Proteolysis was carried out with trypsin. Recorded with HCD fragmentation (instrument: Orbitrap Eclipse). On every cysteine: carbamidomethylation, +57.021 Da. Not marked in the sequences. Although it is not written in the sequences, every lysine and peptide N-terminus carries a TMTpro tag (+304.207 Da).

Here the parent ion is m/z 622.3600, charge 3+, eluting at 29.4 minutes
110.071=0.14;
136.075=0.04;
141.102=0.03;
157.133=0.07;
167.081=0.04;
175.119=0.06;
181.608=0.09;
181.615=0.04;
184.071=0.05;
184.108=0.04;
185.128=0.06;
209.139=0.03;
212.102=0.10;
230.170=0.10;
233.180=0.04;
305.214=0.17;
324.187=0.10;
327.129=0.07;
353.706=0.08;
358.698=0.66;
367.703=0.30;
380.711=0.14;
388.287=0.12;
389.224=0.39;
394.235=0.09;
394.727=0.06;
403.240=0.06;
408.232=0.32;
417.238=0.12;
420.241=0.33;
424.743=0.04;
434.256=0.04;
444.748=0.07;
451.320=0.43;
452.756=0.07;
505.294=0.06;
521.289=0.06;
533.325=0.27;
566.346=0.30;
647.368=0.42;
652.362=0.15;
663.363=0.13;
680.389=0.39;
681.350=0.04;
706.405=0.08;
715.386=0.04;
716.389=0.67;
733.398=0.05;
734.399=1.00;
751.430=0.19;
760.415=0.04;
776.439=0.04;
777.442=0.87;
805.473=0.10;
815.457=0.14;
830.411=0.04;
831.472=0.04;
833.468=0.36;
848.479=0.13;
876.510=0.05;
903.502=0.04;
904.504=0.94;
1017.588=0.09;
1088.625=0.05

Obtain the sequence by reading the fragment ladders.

Precursor (3+) at m/z 622.3600: neutral mass 1864.058 Da.

y ions: C-terminus first, starting mass water plus a proton (19.018):
y1 451.320: +432.302 = K(+304.21)
y2 566.346: +115.026 = D
y3 680.389: +114.043 = N
y4 777.442: +97.053 = P
y5 848.479: +71.037 = A
From the last y ion up to MH+: 1016.59 = an unresolved gap

Reading the b ions from the N-terminus, with a proton (1.007) as the start:
b1 420.241: +419.234 = D with the terminal +304.21
b2 533.325: +113.084 = L/I
b3 647.368: +114.043 = N
b4 734.399: +87.031 = S
b5 833.468: +99.069 = V
b6 904.504: +71.036 = A
b7 1017.588: +113.084 = L/I
b8 1088.625: +71.037 = A

Assigned peptide DINSVAIAPNDK, theoretical mass 1864.055 Da. Note that the steps do not separate L from I.

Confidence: 99%
Peaks accounted for:
m/z 157.133: internal AI-CO
m/z 184.108: internal PN-CO
m/z 185.128: internal AI
m/z 212.102: internal PN
m/z 305.214: cleaved tag
m/z 327.129: internal PND
m/z 380.711: y4-NH3²⁺
m/z 389.224: y4²⁺
m/z 420.241: b1
m/z 424.743: y5²⁺
m/z 451.320: y1
m/z 533.325: b2
m/z 566.346: y2
m/z 647.368: b3
m/z 663.363: y3-NH3
m/z 680.389: y3
m/z 706.405: a4
m/z 716.389: b4-H2O
m/z 734.399: b4
m/z 760.415: y4-NH3
m/z 777.442: y4
m/z 805.473: a5
m/z 815.457: b5-H2O
m/z 833.468: b5
m/z 848.479: y5
m/z 876.510: a6
m/z 904.504: b6
m/z 1017.588: b7
m/z 1088.625: b8